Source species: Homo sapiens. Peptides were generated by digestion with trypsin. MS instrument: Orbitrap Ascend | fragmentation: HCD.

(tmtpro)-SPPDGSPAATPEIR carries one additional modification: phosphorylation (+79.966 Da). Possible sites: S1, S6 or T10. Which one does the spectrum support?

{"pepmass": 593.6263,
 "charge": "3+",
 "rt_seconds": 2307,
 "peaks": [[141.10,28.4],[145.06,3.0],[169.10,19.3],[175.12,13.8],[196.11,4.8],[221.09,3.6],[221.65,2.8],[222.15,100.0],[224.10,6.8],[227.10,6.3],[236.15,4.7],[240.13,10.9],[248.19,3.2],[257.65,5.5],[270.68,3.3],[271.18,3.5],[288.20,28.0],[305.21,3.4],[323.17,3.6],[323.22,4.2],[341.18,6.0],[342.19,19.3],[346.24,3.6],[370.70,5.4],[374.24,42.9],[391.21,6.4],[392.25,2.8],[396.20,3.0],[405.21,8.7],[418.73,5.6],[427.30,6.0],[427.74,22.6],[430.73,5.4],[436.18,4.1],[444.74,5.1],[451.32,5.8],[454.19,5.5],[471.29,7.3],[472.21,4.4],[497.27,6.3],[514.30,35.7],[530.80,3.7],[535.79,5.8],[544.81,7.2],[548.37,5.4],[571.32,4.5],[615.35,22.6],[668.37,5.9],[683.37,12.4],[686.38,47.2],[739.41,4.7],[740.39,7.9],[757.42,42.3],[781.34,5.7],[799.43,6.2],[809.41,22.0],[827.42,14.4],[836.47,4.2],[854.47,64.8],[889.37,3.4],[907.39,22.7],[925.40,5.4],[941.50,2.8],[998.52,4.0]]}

The modified residue is S1: (tmtpro)-S(ph)PPDGSPAATPEIR. It is S1, and not S6, that fits b1 at 472.21, b4 at 781.34 and y10 at 998.52. What is seen for y6 at 686.38, y7 at 757.42 and y8 at 854.47 fits S1 and does not fit T10.

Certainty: very high, 99%
Peak identities:
141.10 internal-PA-CO
145.06 internal-GS
169.10 internal-PA
175.12 y1
227.10 internal-PE
240.13 internal-PAA
257.65 y4++
271.18 y2-NH3
288.20 y2
305.21 tag ion
341.18 internal-PAAT
370.70 y7-NH3++
418.73 y8-H2O++
427.74 y8++
454.19 internal-PPDGS
471.29 b2-H3PO4
472.21 b1
497.27 y4-NH3
514.30 y4
615.35 y5
668.37 y6-H2O
683.37 b4-H3PO4
686.38 y6
739.41 y7-H2O
740.39 b5-H3PO4
757.42 y7
781.34 b4
827.42 b6-H3PO4
836.47 y8-H2O
854.47 y8
907.39 b6-H2O
925.40 b6
941.50 y9
998.52 y10